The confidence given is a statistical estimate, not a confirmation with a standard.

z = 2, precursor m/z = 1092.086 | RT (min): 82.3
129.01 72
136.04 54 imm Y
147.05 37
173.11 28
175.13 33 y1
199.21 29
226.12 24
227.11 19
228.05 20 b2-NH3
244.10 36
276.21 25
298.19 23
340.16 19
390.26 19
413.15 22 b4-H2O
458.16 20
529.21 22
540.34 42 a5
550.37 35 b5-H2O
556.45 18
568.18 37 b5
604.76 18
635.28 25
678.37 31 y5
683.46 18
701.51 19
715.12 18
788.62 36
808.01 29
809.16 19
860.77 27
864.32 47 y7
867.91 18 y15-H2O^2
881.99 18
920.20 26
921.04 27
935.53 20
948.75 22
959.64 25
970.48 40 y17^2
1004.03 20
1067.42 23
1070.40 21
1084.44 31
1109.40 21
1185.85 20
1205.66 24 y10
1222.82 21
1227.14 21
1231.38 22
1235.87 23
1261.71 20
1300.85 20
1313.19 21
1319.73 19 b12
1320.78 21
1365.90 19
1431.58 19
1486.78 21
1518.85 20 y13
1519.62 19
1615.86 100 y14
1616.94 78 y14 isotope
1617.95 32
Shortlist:
* MIVSHPSLLNQVADVLYQR (99%)
Chemical formula: C97H159N27O28S
Theoretical neutral mass: 2182.1569 Da
Intensity explained: 35%
Cleavages seen: 7 of 18
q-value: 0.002
From protein: Uridine 5'-monophosphate synthase (umps.L, Q640C3)
Organism: Xenopus laevis
Precursor neutral mass: 2182.157 Da
Residues whose order the peaks leave open: M1-I2, V3-H5, S7-L9, N10-V12, A13-D14, V15-Q18

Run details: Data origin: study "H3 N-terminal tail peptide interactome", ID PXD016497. The biological source of the sample is Xenopus laevis. Sample details: material: egg extract; extract: biotinylated H3.3 N-terminal tail peptide pull-down, streptavidin beads. Proteolytic enzyme: trypsin. Setup: Orbitrap Fusion, HCD. Fragment tolerance: 0.5 m/z.